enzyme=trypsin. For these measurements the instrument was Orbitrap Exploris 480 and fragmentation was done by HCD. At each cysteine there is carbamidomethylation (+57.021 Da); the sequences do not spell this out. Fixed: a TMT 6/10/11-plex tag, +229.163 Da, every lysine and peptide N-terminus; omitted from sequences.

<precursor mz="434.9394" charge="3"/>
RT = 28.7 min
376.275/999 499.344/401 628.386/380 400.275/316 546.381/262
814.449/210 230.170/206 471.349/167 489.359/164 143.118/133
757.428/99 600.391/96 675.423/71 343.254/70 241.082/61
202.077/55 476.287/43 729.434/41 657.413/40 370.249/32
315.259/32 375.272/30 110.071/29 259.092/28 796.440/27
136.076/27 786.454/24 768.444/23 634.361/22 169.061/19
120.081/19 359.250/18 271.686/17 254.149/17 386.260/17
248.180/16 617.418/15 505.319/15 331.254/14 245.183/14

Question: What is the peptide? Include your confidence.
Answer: LGVEEGIK (0.99)

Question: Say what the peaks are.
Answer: 376.275 is y1, 499.344 is b3, 628.386 is b4, 400.275 is b2, 546.381 is y3, 814.449 is b6, 230.170 is whole tag, 471.349 is a3, 489.359 is y2, 757.428 is b5, 600.391 is a4, 675.423 is y4, 343.254 is b1, 241.082 is int. EE-H2O, 729.434 is a5, 657.413 is y4-H2O, 315.259 is a1, 259.092 is int. EE, 796.440 is b6-H2O, 786.454 is y5-H2O, 359.250 is y1-NH3, 245.183 is y2²⁺

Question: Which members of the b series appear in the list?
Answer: b1, b2, b3, b4, b5 and b6.